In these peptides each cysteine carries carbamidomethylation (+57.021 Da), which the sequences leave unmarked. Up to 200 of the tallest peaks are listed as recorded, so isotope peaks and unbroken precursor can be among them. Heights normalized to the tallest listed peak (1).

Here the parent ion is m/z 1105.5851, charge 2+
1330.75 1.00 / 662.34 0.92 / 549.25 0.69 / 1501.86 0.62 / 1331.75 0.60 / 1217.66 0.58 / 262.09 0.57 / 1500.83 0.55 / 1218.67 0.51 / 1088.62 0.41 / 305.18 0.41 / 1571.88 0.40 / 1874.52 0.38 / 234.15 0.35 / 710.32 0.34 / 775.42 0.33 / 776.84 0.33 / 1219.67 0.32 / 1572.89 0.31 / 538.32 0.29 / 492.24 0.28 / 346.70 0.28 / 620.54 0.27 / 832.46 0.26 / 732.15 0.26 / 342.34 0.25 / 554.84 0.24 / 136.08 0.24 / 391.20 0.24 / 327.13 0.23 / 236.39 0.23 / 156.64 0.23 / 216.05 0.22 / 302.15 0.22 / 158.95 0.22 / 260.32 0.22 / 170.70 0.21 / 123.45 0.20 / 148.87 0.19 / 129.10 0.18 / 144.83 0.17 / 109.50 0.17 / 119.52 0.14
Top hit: LYNM(ox)TAGIIESLLLIEDASK
P(correct): 50%
Close rivals: LYNM(ox)TAGIIESLLLLEDASK, probability 50%
Leucine and isoleucine cannot be told apart here.
Measured neutral mass: 2209.156 Da
Annotated peaks (best match):
y2	234.15
y3	305.18
y5	549.25
y6	662.34
y7	775.42
y10	1088.62
y11	1217.66
y12	1330.75
y14	1500.83
y15	1571.88
b3	391.20
b6	710.32
y1-H2O	129.10
int. NM(ox)	262.09
imm Y	136.08
y11 13C	1218.67
y11 13C2	1219.67
y12 13C	1331.75
y15 13C	1572.89

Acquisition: This one is from Prevotella intermedia ATCC 25611 = DSM 20706. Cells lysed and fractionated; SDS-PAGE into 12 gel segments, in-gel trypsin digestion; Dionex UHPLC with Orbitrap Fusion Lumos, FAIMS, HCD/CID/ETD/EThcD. Sample details: strain: ATCC 25611. Proteins were subjected to digestion with trypsin. Instrument for these spectra: Orbitrap Fusion Lumos.